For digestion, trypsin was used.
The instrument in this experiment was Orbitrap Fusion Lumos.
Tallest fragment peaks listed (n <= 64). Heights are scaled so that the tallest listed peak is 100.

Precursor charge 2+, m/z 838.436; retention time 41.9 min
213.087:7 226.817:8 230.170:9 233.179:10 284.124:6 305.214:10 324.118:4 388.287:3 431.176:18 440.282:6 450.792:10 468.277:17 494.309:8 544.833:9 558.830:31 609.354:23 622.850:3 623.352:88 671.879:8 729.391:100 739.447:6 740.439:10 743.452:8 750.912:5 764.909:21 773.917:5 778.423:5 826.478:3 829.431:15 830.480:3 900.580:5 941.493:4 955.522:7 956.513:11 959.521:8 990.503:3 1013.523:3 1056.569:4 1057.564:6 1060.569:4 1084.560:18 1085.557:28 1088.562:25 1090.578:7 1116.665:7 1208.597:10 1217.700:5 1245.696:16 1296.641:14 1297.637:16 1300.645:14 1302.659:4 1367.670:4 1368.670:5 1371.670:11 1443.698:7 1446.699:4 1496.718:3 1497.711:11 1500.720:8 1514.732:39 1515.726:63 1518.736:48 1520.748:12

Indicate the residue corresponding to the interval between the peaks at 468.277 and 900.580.
It works out to 432.303, which fits lysine (K) with a TMTpro tag (residue mass 432.302).

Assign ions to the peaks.
y4 at 431.176, y8 at 1208.597, b1 +[+304.2071]-Y at 468.277, b2 +K[+304.2071] at 900.580, b4^2 +SE at 558.830, b5 +E at 1245.696, b5^2 at 623.352, b6^2 +P at 671.879, b7^2 +D at 729.391, b8^2 +A at 764.909, a1 at 440.282, a5 at 1217.700, precursor-H2O^2 at 829.431, internal PDA at 284.124, internal K[+304.2071]SEE at 778.423, cleaved tag at 305.214

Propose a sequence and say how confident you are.
- [+304.2071]-YK[+304.2071]SEEPDAE (0.99)

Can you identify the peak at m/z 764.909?
The peak at m/z 764.909 is assigned to b8^2, which represents the first 8 residues (YKSEEPDA), charge 2+.

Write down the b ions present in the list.
b1, b2, b4, b5, b6, b7 and b8.